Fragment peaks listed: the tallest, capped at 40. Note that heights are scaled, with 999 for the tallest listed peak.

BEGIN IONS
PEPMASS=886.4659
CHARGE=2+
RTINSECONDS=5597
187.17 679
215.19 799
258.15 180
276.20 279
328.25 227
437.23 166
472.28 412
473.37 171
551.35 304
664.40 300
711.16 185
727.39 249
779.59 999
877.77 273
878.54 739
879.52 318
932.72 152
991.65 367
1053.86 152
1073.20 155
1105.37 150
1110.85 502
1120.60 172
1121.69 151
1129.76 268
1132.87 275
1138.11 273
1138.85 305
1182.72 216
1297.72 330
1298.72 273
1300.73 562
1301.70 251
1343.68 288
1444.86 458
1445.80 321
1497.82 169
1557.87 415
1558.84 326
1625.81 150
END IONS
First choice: unassigned
Measured neutral mass: 1770.917 Da

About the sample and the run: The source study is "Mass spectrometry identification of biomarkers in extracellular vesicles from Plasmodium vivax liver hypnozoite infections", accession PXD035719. Sample details: material: plasma extracellular vesicles. Enzyme: trypsin. MS2 spectra: HCD, acquired on Orbitrap Fusion Lumos. Expect fragment mass errors of up to 0.5 m/z.